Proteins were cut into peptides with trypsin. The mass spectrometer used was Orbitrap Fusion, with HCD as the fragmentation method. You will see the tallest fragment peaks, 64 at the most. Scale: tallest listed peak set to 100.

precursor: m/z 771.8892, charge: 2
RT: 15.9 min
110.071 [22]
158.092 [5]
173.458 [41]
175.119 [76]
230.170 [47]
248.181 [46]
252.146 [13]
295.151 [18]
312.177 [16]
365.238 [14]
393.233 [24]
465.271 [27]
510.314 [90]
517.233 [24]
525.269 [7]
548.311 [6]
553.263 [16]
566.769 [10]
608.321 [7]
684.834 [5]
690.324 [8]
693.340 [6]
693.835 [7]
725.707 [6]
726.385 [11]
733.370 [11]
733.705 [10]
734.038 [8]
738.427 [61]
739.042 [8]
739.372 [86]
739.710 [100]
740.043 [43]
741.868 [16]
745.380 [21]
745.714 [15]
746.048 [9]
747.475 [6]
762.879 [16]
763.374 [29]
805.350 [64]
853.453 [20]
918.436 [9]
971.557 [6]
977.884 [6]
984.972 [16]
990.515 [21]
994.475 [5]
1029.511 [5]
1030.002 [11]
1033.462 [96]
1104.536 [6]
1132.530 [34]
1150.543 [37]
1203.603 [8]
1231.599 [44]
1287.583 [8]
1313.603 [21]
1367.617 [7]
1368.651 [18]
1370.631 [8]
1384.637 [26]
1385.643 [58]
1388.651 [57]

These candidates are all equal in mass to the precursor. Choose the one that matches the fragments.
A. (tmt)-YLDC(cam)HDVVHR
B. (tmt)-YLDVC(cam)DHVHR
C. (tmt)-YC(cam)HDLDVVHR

C fits best. b and y ions matched: 13 for A, 10 for B and 19 for C.

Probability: 99%
Assignments: 110.071 is imm. H | 158.092 is y1-NH3 | 175.119 is y1 | 230.170 is whole tag | 295.151 is y2-NH3 | 312.177 is y2 | 365.238 is a1 | 393.233 is b1 | 510.314 is y4 | 517.233 is b6^2 | 525.269 is a2 | 553.263 is b2 | 566.769 is b7^2 | 608.321 is y5-NH3 | 684.834 is b9^2 | 690.324 is b3 | 738.427 is y6 | 762.879 is precursor-H2O^2 | 763.374 is precursor-NH3^2 | 805.350 is b4 | 853.453 is y7 | 918.436 is b5 | 990.515 is y8 | 1033.462 is b6 | 1104.536 is a7 | 1132.530 is b7 | 1150.543 is y9 | 1203.603 is a8 | 1231.599 is b8 | 1368.651 is b9